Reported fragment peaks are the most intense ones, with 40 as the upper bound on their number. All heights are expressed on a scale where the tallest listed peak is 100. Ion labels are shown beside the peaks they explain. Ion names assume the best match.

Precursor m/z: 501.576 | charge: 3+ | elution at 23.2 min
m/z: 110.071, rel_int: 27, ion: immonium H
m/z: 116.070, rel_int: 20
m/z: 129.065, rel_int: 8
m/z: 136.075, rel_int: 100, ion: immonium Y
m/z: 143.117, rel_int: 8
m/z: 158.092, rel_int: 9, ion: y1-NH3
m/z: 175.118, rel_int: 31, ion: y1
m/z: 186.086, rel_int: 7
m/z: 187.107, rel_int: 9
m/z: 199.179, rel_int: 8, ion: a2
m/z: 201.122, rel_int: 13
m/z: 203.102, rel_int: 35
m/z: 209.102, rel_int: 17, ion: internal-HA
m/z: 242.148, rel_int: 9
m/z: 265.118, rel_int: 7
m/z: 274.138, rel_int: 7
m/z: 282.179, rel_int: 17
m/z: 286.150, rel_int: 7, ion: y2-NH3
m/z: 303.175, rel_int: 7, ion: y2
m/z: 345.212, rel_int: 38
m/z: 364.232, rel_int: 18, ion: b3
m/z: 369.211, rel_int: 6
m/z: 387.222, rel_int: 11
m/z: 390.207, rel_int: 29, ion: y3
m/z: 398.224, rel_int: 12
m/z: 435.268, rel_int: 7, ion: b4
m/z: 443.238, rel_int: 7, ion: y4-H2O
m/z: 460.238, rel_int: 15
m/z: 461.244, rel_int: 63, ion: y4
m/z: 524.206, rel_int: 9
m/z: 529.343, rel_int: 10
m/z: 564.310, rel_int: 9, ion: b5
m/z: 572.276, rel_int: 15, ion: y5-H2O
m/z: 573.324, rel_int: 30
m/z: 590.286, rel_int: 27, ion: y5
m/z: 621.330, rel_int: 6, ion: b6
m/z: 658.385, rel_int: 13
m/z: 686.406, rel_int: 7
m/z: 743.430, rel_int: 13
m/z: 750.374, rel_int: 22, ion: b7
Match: IIHAEGEYEASQR (99%)
Chemical formula: C64H99N19O23
Intensity explained: 57%
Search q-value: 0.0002
Source protein: Protein QmcA (NITMOv2_0375, A0A0K2G754)
Location: 189-201
Taxon: Nitrospira moscoviensis
Neutral mass: 1501.706 Da
Residues the ladder does not order: I1-H3

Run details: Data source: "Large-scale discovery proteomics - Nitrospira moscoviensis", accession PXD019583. The sample was obtained from Nitrospira moscoviensis. Sample conditions: run type: fraction series; strain: M-1; genome: NZ_CP011801.1; material: cells; medium: NOB mineral salts medium with nitrite; setting: membrane bioreactor, steady state; extract: soluble protein fraction, high pH reversed-phase fractionated; fraction: high pH fraction 2. Protein cleavage by trypsin. Mass spectrometer: Q Exactive.